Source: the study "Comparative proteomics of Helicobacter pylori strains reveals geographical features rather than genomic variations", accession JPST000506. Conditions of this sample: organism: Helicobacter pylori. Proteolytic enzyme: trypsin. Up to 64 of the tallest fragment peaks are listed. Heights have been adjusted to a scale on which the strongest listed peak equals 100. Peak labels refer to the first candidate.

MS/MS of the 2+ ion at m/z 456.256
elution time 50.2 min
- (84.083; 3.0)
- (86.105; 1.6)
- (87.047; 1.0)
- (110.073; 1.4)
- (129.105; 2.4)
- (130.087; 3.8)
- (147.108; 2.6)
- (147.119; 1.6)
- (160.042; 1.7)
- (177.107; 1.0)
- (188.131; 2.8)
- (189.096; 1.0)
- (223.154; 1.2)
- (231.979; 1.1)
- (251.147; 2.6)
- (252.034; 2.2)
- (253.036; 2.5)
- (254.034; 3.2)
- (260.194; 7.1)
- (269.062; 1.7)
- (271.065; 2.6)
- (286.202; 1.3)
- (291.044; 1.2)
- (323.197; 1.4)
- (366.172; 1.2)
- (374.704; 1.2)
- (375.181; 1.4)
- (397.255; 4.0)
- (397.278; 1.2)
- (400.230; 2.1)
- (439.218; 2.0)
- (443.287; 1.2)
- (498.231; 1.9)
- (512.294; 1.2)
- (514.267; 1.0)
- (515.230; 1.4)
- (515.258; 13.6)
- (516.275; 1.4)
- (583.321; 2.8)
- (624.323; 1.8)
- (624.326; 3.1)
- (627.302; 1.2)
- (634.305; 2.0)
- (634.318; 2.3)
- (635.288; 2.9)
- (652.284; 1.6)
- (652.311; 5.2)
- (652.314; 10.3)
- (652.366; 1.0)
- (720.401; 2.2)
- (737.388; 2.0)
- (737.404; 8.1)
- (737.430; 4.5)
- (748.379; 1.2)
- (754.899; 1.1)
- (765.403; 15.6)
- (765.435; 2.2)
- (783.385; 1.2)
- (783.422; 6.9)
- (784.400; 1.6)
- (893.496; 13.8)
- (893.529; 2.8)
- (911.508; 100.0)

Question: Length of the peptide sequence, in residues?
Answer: Length: 7 residues.

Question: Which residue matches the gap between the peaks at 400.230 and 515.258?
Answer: Spacing 115.028 -> aspartate (D), residue mass 115.027.

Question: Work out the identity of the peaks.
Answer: [(260.194, "y(2) +LK"), (397.255, "y(3) +H"), (627.302, "y(5) +DD"), (783.422, "y(6) +R"), (400.230, "b(3) +KRD"), (515.258, "b(4) +D"), (652.314, "b(5) +H"), (765.403, "b(6) +L"), (130.087, "y(1)-NH3"), (498.231, "b(4)-NH3"), (634.305, "b(5)-H2O"), (635.288, "b(5)-NH3"), (748.379, "b(6)-NH3"), (624.323, "a(5)"), (737.404, "a(6)"), (911.508, "prec"), (110.073, "H immonium")]

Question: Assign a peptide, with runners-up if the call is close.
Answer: KRDDHLK (0.99)